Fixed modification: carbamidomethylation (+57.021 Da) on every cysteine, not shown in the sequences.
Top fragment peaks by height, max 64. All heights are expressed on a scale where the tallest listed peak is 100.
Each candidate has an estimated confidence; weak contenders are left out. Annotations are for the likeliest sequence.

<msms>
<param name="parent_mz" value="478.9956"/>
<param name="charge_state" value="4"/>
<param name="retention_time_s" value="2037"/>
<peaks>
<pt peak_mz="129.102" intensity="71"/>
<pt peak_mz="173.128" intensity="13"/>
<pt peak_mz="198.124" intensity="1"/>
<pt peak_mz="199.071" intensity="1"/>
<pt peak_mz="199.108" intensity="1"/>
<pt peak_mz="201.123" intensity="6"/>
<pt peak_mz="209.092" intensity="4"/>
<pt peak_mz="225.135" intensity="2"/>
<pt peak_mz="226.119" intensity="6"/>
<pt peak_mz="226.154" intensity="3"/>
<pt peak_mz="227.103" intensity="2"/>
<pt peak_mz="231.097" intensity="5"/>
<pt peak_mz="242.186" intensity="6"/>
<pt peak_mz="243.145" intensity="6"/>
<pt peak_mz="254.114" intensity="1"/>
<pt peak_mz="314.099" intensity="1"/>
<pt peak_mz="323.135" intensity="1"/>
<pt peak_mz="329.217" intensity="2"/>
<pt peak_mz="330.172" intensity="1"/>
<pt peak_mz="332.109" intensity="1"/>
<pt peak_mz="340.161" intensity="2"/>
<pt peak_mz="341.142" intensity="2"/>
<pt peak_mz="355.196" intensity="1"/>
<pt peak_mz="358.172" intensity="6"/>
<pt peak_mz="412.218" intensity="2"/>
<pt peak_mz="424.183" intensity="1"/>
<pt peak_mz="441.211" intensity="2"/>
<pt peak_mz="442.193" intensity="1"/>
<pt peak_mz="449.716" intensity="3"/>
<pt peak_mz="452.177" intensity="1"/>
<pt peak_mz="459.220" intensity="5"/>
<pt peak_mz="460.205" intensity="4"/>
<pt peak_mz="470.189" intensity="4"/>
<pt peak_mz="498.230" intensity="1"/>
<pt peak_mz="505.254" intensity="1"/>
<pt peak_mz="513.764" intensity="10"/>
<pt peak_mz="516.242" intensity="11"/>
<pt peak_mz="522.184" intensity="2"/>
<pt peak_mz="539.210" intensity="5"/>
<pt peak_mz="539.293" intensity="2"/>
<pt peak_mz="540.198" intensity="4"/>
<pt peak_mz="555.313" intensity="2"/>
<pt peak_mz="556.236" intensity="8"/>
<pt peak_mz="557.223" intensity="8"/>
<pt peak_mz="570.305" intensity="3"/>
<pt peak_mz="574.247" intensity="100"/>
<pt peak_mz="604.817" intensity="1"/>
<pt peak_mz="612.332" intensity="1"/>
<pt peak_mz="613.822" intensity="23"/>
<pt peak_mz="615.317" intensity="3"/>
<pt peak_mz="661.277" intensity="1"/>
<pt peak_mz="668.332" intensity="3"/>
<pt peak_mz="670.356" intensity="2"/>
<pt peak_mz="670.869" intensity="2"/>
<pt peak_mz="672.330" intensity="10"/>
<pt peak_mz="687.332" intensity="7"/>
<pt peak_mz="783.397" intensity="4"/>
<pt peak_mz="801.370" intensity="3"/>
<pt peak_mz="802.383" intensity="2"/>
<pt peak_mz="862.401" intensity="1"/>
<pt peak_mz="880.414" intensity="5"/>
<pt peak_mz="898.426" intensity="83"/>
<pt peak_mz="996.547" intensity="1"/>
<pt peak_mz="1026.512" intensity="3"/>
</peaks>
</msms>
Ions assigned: y2 +PD 231.097; y4 +RE 516.242; y6 +GV 672.330; y7 +E 801.370; y8 +P 898.426; y8^2+ 449.716; y9 +K 1026.512; y9^2+ 513.764; y10^2+ +I 570.305; y11^2+ +S 613.822; b2 +NK 243.145; b3 +D 358.172; b4 +T 459.220; b5 +D 574.247; b6 +I 687.332; y4-H2O 498.230; y8-H2O 880.414; y9-NH3^2+ 505.254; y11-H2O^2+ 604.817; b2-H2O 225.135; b2-NH3 226.119; b3-H2O 340.161; b3-NH3 341.142; b4-H2O 441.211; b4-NH3 442.193; b5-H2O 556.236; b5-NH3 557.223; int(IS-CO) 173.128; int(PE-CO) 199.108; int(IS) 201.123; int(PE-H2O) 209.092; int(KP) 226.154; int(PE) 227.103; int(IK) 242.186; int(DTD-H2O) 314.099; int(SIK) 329.217; int(DTD) 332.109; int(KPE) 355.196; int(KPEG) 412.218; int(KDTD) 460.205; int(PEGVR) 539.293; int(PEGVRE) 668.332
Sequence: NKDTDISIKPEGVREPD (99%)
Modified residues: none | Monoisotopic mass: 1911.9538 Da | Intensity explained: 76% | Source protein: Reticulon-1 (RTN1, Q16799) | Residues: 224-240 | Organism: Homo sapiens | Observed mass: 1911.953 Da

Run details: The sample was taken from Homo sapiens. Fragmentation method: HCD.